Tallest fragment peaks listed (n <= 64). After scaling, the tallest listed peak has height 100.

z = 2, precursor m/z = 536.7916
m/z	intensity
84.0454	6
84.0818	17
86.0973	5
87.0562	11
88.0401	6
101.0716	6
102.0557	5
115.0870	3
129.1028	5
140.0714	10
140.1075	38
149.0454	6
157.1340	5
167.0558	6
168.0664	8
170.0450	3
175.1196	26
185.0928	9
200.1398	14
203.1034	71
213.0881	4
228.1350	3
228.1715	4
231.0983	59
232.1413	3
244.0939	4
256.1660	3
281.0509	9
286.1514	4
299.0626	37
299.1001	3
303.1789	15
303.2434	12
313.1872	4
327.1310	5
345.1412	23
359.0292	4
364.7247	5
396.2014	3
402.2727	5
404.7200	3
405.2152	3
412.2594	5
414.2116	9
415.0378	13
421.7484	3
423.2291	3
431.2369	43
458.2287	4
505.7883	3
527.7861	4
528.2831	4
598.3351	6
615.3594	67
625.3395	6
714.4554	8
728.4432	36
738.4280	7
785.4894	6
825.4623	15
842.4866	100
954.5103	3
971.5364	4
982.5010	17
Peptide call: TENLK(+56.03)QQR 90%
PTMs: propionylation on K5 | Theoretical neutral mass: 1071.5673 Da | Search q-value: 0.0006 | From protein: Syntaxin-5 (STX5, Q13190) | Protein's organism: Homo sapiens
Identified fragments: y1 at 175.1196, y2 at 303.1789, y3 at 431.2369, y4 at 615.3594, y5 at 728.4432, y5++ at 364.7247, y6 at 842.4866, y6++ at 421.7484, y7 at 971.5364, b2 at 231.0983, b3 at 345.1412, b4 at 458.2287, y2-NH3 at 286.1514, y3-NH3 at 414.2116, y4-NH3 at 598.3351, y6-NH3 at 825.4623, y7-NH3 at 954.5103, b2-H2O at 213.0881, b3-H2O at 327.1310, a2 at 203.1034, precursor-H2O++ at 527.7861, precursor-NH3++ at 528.2831, internal NL-CO at 200.1398, internal NL at 228.1350, internal EN at 244.0939, internal K(+56.03)Q at 313.1872, internal NLK(+56.03) at 412.2594, imm E-H2O at 84.0454, imm L/I at 86.0973, imm N at 87.0562, imm Q at 101.0716, imm E at 102.0557

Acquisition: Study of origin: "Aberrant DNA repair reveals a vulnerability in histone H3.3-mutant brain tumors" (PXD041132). The sample was obtained from Homo sapiens. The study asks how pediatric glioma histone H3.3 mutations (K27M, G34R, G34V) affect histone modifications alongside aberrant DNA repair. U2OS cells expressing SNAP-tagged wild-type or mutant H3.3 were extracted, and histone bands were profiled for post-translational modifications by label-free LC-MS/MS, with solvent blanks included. Sample details: strain: U2OS; material: cells (histone gel bands from total extract). The proteins had been digested by trypsin. Setup: Q Exactive HF, HCD.